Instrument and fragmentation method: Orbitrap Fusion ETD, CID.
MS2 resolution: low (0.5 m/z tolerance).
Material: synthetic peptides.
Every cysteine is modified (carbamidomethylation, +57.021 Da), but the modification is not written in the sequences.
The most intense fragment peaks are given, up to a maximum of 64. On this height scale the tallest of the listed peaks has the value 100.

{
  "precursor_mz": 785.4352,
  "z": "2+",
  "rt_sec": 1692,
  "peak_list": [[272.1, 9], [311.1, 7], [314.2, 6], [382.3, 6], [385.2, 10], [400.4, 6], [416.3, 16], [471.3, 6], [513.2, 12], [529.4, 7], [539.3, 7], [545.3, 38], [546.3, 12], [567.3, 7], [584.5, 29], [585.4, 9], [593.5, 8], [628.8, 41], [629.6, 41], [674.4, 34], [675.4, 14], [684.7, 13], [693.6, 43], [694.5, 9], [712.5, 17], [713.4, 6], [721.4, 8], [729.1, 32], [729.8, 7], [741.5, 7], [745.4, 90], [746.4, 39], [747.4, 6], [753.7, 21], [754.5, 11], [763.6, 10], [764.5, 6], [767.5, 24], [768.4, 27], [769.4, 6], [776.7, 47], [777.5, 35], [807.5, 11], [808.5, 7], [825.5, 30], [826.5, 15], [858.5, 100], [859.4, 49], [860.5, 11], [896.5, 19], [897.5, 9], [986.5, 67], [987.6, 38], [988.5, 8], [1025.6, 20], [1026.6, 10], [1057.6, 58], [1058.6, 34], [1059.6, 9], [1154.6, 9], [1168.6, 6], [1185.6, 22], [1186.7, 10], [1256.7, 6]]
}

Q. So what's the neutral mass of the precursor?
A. The calculation (m/z − 1.00728) × 2 returns 1568.856 Da.

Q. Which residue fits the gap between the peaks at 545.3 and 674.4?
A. Gap of 129.1 observed, consistent with residue mass 129.0 for glutamate (E).

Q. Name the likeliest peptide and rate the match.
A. IAEAQAKLAEEQLR
ID confidence: 99%
Other candidates: none close

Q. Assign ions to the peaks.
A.
314.2,b3
385.2,b4
416.3,y3
513.2,b5
529.4,y9^2
545.3,y4
546.3,y4 iso1
567.3,b6-17
584.5,y10-18^2 or b6
593.5,y10^2
628.8,y11^2
674.4,y5
675.4,y5 iso1
693.6,y12^2
712.5,b7
713.4,b7 iso1
729.1,y13^2
745.4,y6
746.4,y6 iso1
776.7,parent-18^2
807.5,b8-18
825.5,b8
826.5,b8 iso1
858.5,y7
859.4,y7 iso1
896.5,b9
897.5,b9 iso1
986.5,y8
987.6,y8 iso1
1025.6,b10
1026.6,b10 iso1
1057.6,y9
1058.6,y9 iso1
1154.6,b11
1168.6,y10-17
1185.6,y10
1186.7,y10 iso1
1256.7,y11

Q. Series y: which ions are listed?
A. y3, y4, y5, y6, y7, y8, y9, y10, y11, y12 and y13.

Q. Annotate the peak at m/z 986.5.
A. It is y8 at m/z 986.5: the last 8 residues (KLAEEQLR), charge 1+.